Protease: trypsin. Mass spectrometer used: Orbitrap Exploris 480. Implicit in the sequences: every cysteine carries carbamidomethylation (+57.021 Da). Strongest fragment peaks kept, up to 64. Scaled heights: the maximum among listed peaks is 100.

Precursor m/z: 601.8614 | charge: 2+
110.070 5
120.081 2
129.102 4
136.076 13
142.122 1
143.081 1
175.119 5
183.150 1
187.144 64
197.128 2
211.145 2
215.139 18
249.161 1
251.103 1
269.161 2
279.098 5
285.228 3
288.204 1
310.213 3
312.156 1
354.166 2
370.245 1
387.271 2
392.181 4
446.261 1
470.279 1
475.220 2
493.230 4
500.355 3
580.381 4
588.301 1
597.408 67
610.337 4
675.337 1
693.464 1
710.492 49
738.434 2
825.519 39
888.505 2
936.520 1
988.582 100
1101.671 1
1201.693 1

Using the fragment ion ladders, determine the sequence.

With a charge of 2+, the precursor at m/z 601.8614 amounts to 1201.708 Da as a neutral molecule.

y ions: C-terminus first, starting mass water plus a proton (19.018):
y1 175.119: +156.101 = R
y2 288.204: +113.085 = L/I
y3 387.271: +99.067 = V
y4 500.355: +113.084 = L/I
y5 597.408: +97.053 = P
y6 710.492: +113.084 = L/I
y7 825.519: +115.027 = D
y8 988.582: +163.063 = Y
y9 1101.671: +113.089 = L/I
From: last y ion; to: whole peptide (MH+); difference: 101.04 = T

We read the b series from the N-terminus, starting from a proton (1.007):
b2 215.139: +214.132 = possibly L/I + T (order not shown)
b4 493.230: +278.091 = possibly D + Y, or F + M, or M + M(+15.99) (order not shown)

This spectrum was matched to TLYDLPIVLR, which has a computed mass of 1201.707 Da. The steps do not tell L from I, so the letters chosen there are not shown by the ladders.

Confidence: 99%
Fragment ions: 988.582 y8, 597.408 y5, 187.144 a2, 710.492 y6, 825.519 y7, 215.139 b2, 136.076 imm(Y), 279.098 int. YD, 175.119 y1, 493.230 b4, 392.181 int. LYD, 580.381 y5-NH3, 310.213 int. PIV, 500.355 y4, 387.271 y3, 211.145 int. LP, 475.220 b4-H2O, 197.128 b2-H2O, 183.150 int. LP-CO, 288.204 y2, 370.245 y3-NH3, 693.464 y6-NH3, 1101.671 y9, 251.103 int. YD-CO, 588.301 b5-H2O